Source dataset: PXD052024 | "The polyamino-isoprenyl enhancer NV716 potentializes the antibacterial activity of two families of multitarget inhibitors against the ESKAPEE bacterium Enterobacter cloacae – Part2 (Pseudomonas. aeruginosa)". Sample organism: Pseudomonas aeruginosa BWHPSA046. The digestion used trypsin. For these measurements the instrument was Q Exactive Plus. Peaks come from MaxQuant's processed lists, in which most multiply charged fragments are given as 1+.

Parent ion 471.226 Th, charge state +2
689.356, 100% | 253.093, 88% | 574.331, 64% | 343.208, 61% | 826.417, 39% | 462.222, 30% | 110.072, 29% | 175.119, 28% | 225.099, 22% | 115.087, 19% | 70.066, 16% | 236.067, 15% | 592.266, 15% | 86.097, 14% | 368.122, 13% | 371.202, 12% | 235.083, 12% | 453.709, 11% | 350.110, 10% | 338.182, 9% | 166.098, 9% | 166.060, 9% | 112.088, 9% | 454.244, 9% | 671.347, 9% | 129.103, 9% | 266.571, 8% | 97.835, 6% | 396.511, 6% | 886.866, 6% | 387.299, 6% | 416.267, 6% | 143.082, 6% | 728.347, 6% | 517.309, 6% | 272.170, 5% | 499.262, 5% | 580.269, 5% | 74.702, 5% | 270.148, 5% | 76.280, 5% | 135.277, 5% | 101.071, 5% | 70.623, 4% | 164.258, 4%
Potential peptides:
- DHDGTLAGR | 0.99
PTMs: none
Formula: C37H60N14O15
Matched intensity: 62%
Bond coverage: 5 of 8
Protein: AMB antimetabolite synthetase AmbE (ambE, Q9I1H3)
Protein's organism: Pseudomonas aeruginosa
Observed mass: 940.437 Da
Order taken from the database: T5-G8
Peaks accounted for:
mz,ion
175.119,y1
517.309,y5
574.331,y6
689.356,y7
826.417,y8
253.093,b2
368.122,b3
671.347,y7-H2O
235.083,b2-H2O
350.110,b3-H2O
225.099,a2
462.222,prec-H2O^2+
86.097,immonium L/I
110.072,immonium H
112.088,immonium R-NH3